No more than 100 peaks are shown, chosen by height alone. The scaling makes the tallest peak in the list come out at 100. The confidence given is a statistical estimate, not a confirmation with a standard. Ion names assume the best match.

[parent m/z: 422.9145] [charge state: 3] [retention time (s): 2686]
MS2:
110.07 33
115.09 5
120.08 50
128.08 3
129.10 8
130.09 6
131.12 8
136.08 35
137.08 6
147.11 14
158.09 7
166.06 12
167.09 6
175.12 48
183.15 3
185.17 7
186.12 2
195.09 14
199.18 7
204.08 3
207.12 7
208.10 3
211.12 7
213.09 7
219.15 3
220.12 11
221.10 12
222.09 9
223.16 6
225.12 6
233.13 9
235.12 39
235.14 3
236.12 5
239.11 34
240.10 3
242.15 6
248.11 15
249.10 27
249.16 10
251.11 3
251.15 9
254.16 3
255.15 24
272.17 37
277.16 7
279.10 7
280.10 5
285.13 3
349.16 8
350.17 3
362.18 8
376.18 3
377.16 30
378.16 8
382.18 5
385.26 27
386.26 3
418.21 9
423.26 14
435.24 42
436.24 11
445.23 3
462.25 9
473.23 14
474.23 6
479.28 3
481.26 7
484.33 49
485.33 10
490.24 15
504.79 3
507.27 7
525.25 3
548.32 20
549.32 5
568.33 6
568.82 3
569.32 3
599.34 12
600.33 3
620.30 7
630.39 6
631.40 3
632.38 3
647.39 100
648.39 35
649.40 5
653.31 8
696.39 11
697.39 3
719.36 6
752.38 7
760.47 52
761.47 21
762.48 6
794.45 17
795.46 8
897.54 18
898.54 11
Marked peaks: 110.07 (imm. H); 136.08 (imm. Y); 137.08 (imm. Y iso1); 158.09 (y1-NH3+); 175.12 (y1+); 223.16 (int. HL-CO); 225.12 (b2-NH3+); 242.15 (b2+); 249.16 (int. LY-CO); 251.15 (int. HL); 254.16 (y2-H2O+); 255.15 (y2-NH3+); 272.17 (y2+); 277.16 (int. LY); 385.26 (y3+); 386.26 (y3+ iso1); 479.28 (a4+); 484.33 (y4+); 485.33 (y4+ iso1); 490.24 (b4-NH3+); 507.27 (b4+); 647.39 (y5+); 648.39 (y5+ iso1); 649.40 (y5+ iso2); 760.47 (y6+); 761.47 (y6+ iso1); 762.48 (y6+ iso2); 897.54 (y7+); 898.54 (y7+ iso1)
ID: IQQHLYVIPR (near certain, 99%)
PTMs: none; Precursor error: -2.2 ppm; Intensity explained: 47%; Order not shown by the fragments: I1-Q2

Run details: The biological source of the sample is Homo sapiens. How were the ions fragmented? By HCD.